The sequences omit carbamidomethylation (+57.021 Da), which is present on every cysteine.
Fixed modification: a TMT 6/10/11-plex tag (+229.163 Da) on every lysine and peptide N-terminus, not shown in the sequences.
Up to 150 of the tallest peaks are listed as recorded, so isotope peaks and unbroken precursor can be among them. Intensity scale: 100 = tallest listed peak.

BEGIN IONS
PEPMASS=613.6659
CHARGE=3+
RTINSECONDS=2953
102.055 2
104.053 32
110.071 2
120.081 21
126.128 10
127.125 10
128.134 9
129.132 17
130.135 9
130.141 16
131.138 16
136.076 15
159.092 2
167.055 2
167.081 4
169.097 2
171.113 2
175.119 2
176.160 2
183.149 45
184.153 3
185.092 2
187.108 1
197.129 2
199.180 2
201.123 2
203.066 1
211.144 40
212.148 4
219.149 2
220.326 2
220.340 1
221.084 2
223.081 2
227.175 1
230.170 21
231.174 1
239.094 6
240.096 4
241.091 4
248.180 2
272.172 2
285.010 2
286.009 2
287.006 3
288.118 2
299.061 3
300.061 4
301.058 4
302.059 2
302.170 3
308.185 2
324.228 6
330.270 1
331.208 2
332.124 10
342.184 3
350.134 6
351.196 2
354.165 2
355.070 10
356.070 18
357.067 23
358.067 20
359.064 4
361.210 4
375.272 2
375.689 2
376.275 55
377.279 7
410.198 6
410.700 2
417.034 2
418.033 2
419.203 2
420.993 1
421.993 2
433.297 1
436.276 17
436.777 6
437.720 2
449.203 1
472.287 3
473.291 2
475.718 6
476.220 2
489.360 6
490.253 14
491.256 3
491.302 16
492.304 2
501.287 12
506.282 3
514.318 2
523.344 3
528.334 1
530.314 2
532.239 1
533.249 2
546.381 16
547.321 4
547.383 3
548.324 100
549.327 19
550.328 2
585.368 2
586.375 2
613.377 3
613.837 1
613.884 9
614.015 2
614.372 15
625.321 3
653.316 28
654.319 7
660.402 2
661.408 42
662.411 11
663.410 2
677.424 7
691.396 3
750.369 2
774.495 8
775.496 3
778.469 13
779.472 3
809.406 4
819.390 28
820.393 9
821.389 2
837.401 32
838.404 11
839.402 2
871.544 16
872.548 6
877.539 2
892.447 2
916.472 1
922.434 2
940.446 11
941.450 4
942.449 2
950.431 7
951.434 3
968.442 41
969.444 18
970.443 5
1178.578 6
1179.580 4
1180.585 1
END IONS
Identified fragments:
mz,ion
376.275,y1
491.302,y2
548.324,y3
661.408,y4
331.208,y4^2
774.495,y5
871.544,y6
436.276,y6^2
361.210,b1
490.253,b2
653.316,b3
750.369,b4
837.401,b5
968.442,b6
1178.578,b8
473.291,y2-H2O
530.314,y3-H2O
819.390,b5-H2O
950.431,b6-H2O
625.321,a3
809.406,a5
940.446,a6
167.081,internal PS-H2O
171.113,internal LG
183.149,internal PL-CO
185.092,internal PS
199.180,internal LL-CO
211.144,internal PL
227.175,internal LL
324.228,internal PLL
342.184,internal MPL
102.055,E immonium
104.053,M immonium
136.076,Y immonium
230.170,whole tag
126.128,tag reporter
127.125,tag reporter
128.134,tag reporter
129.132,tag reporter
130.135,tag reporter
130.141,tag reporter
131.138,tag reporter
184.153,internal PL-CO iso1
212.148,internal PL iso1
231.174,whole tag iso1
377.279,y1 iso1
436.777,y6^2 iso1
491.256,b2 iso1
492.304,y2 iso1
549.327,y3 iso1
550.328,y3 iso2
654.319,b3 iso1
662.411,y4 iso1
663.410,y4 iso2
775.496,y5 iso1
820.393,b5-H2O iso1
821.389,b5-H2O iso2
838.404,b5 iso1
839.402,b5 iso2
872.548,y6 iso1
941.450,a6 iso1
942.449,a6 iso2
951.434,b6-H2O iso1
969.444,b6 iso1
970.443,b6 iso2
1179.580,b8 iso1
1180.585,b8 iso2
Top hit: MEYPSMPLLGDK
How sure: firm, 99%
Runners-up: none found
Mods: only the fixed ones
Calculated mass: 1837.9724 Da
Bond coverage: 11 of 11
Source protein: Peroxiredoxin (DQK91_00535, A0A6P1ZPG7)
Location: 1-12
Protein's organism: Oceanidesulfovibrio marinus
Precursor neutral mass: 1837.976 Da
Order taken from the database: none

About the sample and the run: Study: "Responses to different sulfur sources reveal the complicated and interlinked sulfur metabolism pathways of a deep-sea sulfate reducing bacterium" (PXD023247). The sample was taken from Oceanidesulfovibrio marinus. Sample details: run type: fraction series; strain: CS1; material: cells. Protease for the digest: trypsin. Instrument and fragmentation method: Q Exactive Plus, HCD.